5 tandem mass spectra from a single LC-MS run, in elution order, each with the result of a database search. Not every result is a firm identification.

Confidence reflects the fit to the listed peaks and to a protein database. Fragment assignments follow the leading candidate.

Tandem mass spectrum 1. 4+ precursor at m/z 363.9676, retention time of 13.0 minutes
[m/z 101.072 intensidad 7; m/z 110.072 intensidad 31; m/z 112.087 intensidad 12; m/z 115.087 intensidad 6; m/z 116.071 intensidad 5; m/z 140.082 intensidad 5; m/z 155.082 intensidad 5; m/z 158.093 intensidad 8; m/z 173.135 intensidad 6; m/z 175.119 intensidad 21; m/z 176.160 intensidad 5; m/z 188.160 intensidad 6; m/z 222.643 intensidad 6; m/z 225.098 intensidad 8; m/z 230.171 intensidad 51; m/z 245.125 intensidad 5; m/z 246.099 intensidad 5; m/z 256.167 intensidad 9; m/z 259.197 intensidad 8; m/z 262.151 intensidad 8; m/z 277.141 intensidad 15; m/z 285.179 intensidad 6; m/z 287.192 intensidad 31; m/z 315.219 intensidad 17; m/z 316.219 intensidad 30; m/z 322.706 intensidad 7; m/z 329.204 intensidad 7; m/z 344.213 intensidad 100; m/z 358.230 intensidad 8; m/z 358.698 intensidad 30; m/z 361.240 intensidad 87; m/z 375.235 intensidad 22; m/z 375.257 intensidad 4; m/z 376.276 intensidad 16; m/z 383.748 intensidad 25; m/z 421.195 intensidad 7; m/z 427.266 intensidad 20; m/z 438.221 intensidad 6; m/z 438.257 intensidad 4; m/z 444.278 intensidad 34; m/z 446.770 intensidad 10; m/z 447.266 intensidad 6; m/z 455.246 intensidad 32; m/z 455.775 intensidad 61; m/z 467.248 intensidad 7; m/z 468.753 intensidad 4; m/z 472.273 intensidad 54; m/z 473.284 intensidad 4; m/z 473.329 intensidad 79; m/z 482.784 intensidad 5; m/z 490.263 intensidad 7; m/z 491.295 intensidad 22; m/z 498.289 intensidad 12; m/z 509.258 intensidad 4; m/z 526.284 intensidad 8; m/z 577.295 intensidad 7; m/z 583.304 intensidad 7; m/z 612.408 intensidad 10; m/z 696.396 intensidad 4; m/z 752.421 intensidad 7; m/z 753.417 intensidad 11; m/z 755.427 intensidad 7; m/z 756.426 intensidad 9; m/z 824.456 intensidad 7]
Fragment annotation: 344.213 = b2, 473.329 = y2, 455.775 = y6^2+, 472.273 = b3, 230.171 = whole tag, 444.278 = a3, 455.246 = b3-NH3, 287.192 = b1, 110.072 = H immonium, 316.219 = a2, 383.748 = y4^2+, 375.235 = y4-NH3^2+, 491.295 = y7^2+, 427.266 = y5^2+, 315.219 = y3^2+, 376.276 = y1, 112.087 = R-NH3 immonium, 446.770 = y6-H2O^2+, 612.408 = y3-NH3, 256.167 = y4^3+, 526.284 = b4-NH3, 225.098 = int. SH, 259.197 = a1, 583.304 = b5-NH3, 101.072 = Q immonium, 285.179 = y5^3+, 447.266 = y6-NH3^2+, 438.221 = int. GSHR, 482.784 = y7-NH3^2+
Best match: [+229.1629]-GGQAGSHRPK[+229.1629]
How sure: confident, 99%
Mods: a TMT 6/10/11-plex tag on the N-terminus and a TMT 6/10/11-plex tag on K10 | Calculated mass: 1451.8363 Da | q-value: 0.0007 | From protein: Protein SCO1 homolog, mitochondrial (Sco1, Q5SUC9) | Order not shown by the fragments: none

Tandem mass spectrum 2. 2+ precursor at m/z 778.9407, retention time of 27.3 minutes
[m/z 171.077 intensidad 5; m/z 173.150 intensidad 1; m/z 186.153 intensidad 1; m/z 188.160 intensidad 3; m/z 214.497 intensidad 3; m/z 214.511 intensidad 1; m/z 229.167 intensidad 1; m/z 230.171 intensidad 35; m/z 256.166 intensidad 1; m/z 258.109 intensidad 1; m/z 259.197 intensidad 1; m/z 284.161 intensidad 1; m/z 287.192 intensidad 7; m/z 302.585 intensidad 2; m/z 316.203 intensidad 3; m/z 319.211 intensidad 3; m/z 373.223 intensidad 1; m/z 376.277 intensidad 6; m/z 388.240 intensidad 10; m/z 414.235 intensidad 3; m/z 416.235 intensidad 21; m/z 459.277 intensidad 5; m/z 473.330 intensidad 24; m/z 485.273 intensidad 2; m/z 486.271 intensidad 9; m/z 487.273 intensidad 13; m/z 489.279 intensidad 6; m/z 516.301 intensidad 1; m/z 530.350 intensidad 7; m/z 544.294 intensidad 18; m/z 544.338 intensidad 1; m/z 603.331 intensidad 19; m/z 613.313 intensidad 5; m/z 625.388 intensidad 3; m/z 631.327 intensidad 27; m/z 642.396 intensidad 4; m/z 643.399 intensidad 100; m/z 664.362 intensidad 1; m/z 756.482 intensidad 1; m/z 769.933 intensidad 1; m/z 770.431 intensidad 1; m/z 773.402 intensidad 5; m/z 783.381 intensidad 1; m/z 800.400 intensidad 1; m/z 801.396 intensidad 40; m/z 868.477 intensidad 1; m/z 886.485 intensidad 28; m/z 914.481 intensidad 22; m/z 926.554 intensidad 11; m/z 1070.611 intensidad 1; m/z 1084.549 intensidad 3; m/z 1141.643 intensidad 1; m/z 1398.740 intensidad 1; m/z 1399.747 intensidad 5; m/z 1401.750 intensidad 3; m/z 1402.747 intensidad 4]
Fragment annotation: 643.399 = y4, 801.396 = b7, 230.171 = whole tag, 886.485 = a8, 631.327 = b5, 473.330 = y2, 914.481 = b8, 416.235 = b2, 603.331 = a5, 544.294 = b4, 487.273 = b3, 926.554 = y7, 388.240 = a2, 287.192 = b1, 530.350 = y3, 376.277 = y1, 773.402 = a7, 459.277 = a3, 613.313 = b5-H2O, 171.077 = int. P[+15.9949]G, 625.388 = y4-H2O, 1084.549 = b10, 770.431 = parent-NH3^2+, 1141.643 = y10, 756.482 = y5, 769.933 = parent-H2O^2+, 258.109 = int. EAG, 284.161 = int. P[+15.9949]GI, 783.381 = b7-H2O, 1070.611 = y9, 259.197 = a1, 516.301 = a4
Best match: [+229.1629]-GEAGSP[+15.9949]GIP[+15.9949]GPK[+229.1629]
How sure: likely, 75%

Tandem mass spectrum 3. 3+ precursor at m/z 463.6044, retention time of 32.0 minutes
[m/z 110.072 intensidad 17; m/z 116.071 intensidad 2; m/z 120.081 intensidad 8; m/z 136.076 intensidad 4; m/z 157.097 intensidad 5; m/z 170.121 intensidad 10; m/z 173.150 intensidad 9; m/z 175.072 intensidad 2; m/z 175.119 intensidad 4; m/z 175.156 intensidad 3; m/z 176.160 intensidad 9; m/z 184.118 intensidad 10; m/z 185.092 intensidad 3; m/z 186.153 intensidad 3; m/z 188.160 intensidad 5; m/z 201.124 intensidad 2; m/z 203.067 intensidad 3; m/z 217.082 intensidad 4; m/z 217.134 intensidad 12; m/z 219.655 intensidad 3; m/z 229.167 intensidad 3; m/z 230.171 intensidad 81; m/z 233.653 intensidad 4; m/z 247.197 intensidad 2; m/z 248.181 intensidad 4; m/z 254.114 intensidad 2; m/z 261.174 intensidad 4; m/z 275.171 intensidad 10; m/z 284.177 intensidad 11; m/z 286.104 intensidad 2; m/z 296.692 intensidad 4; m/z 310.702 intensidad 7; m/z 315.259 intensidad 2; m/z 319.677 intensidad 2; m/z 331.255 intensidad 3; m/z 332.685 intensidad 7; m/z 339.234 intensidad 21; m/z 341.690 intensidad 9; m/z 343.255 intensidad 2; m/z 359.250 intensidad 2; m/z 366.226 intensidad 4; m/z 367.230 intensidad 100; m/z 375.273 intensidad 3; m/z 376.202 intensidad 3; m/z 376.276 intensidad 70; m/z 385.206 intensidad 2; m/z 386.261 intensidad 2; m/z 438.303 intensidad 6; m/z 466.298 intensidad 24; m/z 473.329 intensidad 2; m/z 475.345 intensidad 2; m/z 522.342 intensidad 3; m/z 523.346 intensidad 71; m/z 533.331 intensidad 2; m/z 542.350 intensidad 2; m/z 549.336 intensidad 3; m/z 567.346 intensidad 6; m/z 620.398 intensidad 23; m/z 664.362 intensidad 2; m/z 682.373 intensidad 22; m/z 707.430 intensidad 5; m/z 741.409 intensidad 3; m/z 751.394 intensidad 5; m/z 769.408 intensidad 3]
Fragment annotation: 367.230 = b1, 230.171 = whole tag, 523.346 = y2, 376.276 = y1, 466.298 = b2, 620.398 = y3, 682.373 = b4, 339.234 = a1, 110.072 = H immonium, 284.177 = b3^2+, 275.171 = b3-H2O^2+, 184.118 = b1^2+, 341.690 = b4^2+, 120.081 = F immonium, 332.685 = b4-H2O^2+, 310.702 = y3^2+, 567.346 = b3, 438.303 = a2, 751.394 = b5-H2O, 157.097 = int. SP-CO, 707.430 = y4, 217.082 = int. TN[+0.9840], 233.653 = b2^2+, 376.202 = b5-H2O^2+, 769.408 = b5, 741.409 = a5, 185.092 = int. SP, 549.336 = b3-H2O, 203.067 = int. N[+0.9840]S, 664.362 = b4-H2O, 201.124 = int. VT, 359.250 = y1-NH3, 175.072 = int. N[+0.9840]S-CO, 385.206 = b5^2+
Best match: [+229.1629]-HVTN[+0.9840]SPFK[+229.1629]
How sure: confident, 99%
Mods: a TMT 6/10/11-plex tag on the N-terminus, deamidation on N4 and a TMT 6/10/11-plex tag on K8 | Calculated mass: 1387.7865 Da | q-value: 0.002 | From protein: Filamin-C (Flnc, Q8VHX6) | Order not shown by the fragments: none

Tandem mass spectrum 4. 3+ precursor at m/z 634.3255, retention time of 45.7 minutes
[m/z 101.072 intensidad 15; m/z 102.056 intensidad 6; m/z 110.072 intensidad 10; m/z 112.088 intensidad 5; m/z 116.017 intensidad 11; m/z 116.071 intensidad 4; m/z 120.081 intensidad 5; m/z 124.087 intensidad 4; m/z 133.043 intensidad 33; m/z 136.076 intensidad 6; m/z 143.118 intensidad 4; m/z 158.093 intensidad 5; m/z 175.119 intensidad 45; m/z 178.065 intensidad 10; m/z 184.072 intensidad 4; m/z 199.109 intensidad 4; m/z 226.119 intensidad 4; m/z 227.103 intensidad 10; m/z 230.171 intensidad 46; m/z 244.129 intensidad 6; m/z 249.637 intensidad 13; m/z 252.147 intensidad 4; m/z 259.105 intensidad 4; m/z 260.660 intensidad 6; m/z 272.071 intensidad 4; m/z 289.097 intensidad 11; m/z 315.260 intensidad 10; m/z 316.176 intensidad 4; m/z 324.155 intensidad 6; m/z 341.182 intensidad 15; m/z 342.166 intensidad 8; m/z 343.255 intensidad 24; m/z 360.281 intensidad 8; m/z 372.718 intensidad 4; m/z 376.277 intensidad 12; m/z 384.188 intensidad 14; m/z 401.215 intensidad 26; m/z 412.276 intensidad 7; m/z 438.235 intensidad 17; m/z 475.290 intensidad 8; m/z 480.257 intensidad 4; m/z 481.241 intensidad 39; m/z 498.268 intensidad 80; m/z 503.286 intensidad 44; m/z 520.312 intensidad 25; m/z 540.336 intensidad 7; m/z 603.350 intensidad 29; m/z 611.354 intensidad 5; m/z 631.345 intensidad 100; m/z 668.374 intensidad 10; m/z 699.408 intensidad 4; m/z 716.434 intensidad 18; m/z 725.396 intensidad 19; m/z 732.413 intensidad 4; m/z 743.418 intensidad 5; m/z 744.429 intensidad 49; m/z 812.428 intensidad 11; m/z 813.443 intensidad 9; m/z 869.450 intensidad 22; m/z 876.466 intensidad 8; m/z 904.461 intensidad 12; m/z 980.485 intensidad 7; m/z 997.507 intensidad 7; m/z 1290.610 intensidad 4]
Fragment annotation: 631.345 = b3, 744.429 = b4, 230.171 = whole tag, 175.119 = y1, 503.286 = b2, 133.043 = C(cam) immonium, 603.350 = a3, 343.255 = b1, 716.434 = a4, 101.072 = Q immonium, 315.260 = a1, 475.290 = a2, 136.076 = Y immonium, 158.093 = y1-NH3, 120.081 = F immonium, 112.088 = R-NH3 immonium
Best match: [+229.1629]-LC[+57.0215]QLPFQYFSDPR at M+1
How sure: unlikely, 20%
Other possibilities: [+229.1629]-LC[+57.0215]QLPFQ[+0.9840]YFSDPR (unlikely, 10%)

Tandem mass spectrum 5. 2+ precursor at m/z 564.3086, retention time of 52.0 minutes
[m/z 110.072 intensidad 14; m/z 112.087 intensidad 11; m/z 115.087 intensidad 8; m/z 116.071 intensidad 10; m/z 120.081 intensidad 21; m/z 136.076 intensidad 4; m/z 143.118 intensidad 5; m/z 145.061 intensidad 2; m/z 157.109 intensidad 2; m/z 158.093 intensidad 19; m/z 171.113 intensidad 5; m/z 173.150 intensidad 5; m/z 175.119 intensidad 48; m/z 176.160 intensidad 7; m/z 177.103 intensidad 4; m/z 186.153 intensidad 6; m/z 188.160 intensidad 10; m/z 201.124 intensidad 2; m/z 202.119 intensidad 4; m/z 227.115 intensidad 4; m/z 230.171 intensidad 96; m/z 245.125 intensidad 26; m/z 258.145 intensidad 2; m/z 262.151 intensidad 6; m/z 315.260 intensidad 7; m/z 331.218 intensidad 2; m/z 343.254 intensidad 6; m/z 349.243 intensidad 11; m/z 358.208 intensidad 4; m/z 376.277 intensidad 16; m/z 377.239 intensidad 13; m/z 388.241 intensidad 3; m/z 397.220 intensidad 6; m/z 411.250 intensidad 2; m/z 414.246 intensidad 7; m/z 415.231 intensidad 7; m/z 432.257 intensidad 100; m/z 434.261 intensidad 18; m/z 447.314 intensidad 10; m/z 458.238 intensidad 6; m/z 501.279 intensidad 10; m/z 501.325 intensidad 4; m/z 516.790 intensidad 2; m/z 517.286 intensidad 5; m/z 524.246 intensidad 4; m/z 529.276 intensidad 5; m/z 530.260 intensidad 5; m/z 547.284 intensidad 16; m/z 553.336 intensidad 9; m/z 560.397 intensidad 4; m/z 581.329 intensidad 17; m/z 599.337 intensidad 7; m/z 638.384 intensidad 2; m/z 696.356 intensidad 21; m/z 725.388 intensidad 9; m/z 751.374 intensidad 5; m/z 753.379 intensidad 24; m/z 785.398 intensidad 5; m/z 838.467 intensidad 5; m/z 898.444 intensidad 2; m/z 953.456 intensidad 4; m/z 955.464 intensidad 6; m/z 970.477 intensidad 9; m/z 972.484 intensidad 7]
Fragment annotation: 432.257 = y4, 230.171 = whole tag, 175.119 = y1, 245.125 = y2-NH3, 753.379 = b5, 696.356 = b4, 120.081 = F immonium, 158.093 = y1-NH3, 434.261 = b2, 581.329 = b3, 547.284 = y5, 377.239 = b1, 349.243 = a1, 112.087 = R-NH3 immonium, 553.336 = a3, 725.388 = a5, 414.246 = y4-H2O, 415.231 = y4-NH3, 262.151 = y2, 171.113 = int. GL, 530.260 = y5-NH3, 143.118 = int. GL-CO, 529.276 = y5-H2O, 751.374 = y7, 358.208 = y3-NH3, 258.145 = int. GLS, 157.109 = y1-H2O, 201.124 = int. LS
Best match: [+229.1629]-FGFN[+0.9840]GLSR
How sure: confident, 99%
Mods: a TMT 6/10/11-plex tag on the N-terminus and deamidation on N4 | Calculated mass: 1126.5974 Da | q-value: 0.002 | From protein: DnaJ homolog subfamily B member 5 (Dnajb5, O89114) | Order not shown by the fragments: none

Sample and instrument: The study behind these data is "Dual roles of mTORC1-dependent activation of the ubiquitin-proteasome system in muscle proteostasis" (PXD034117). Organism of origin: Mus musculus. Recorded for this sample: material: skeletal muscle. Digest: trypsin. The spectra were recorded on Q Exactive HF.